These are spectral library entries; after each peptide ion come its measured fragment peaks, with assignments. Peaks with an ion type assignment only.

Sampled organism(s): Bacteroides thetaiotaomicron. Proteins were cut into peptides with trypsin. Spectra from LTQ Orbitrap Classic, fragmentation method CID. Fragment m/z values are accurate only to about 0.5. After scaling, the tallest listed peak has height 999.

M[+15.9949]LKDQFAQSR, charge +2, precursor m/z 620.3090
    [980.61,98] (y8 M+1)
    [979.56,295] (y8)
    [978.50,63] (b8)
    [852.59,283] (y7 M+1)
    [851.53,999] (y7)
    [850.55,59] (b7)
    [779.43,47] (b6)
    [737.56,155] (y6 M+1)
    [736.46,547] (y6)
    [719.46,87] (y6-NH3)
    [611.32,364] (precursor-H2O++)
    [609.43,64] (y5 M+1)
    [608.30,446] (y5)
    [547.08,85] (y9++)
    [505.36,36] (b4 M+1)
    [504.34,201] (b4)
    [490.51,626] (y8++)
    [461.34,222] (y4)
    [391.24,28] (y3 M+1)
    [390.28,127] (y3)
    [262.21,82] (y2)
    [261.15,62] (b2)
    [233.17,121] (a2)
Probability: 99%

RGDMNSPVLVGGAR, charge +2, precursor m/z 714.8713
    [1273.68,99] (y13 M+1)
    [1272.64,205] (y13)
    [1226.67,84] (a13)
    [1216.67,34] (y12 M+1)
    [1215.70,72] (y12)
    [1183.61,63] (b12)
    [1127.75,36] (b11 M+1)
    [1126.63,77] (b11)
    [1101.74,455] (y11 M+1)
    [1100.65,999] (y11)
    [1070.62,149] (b10 M+1)
    [1069.60,353] (b10)
    [1041.57,87] (a10)
    [971.64,92] (b9 M+1)
    [970.61,238] (b9)
    [942.58,65] (a9)
    [858.47,64] (b8 M+1)
    [857.51,158] (b8)
    [856.67,66] (y9 M+1)
    [855.59,133] (y9)
    [769.56,76] (y8 M+1)
    [768.56,237] (y8)
    [661.34,125] (b6)
    [575.42,42] (b5 M+1)
    [574.27,104] (b5)
    [360.28,81] (y4)
    [343.25,124] (y4-NH3)
    [329.21,550] (b3)
    [312.19,92] (b3-NH3)
Probability: 99%

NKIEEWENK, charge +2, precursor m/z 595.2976
    [1043.51,46] (b8)
    [948.50,334] (y7 M+1)
    [947.49,999] (y7)
    [929.49,287] (b7)
    [912.50,59] (b7-NH3)
    [911.53,46] (b7-H2O)
    [835.51,226] (y6 M+1)
    [834.44,880] (y6)
    [816.44,76] (y6-H2O)
    [800.52,60] (b6)
    [705.39,197] (y5)
    [687.39,47] (y5-H2O)
    [614.34,155] (b5)
    [576.33,374] (y4)
    [538.54,222] (y8++)
    [485.41,115] (b4)
    [467.38,52] (b4-H2O)
    [357.40,42] (b3 M+1)
    [356.32,312] (b3)
    [338.30,99] (b3-H2O)
    [261.20,187] (y2)
    [243.18,213] (b2)
    [226.14,194] (b2-NH3)
    [225.17,86] (b2-H2O)
Probability: 99%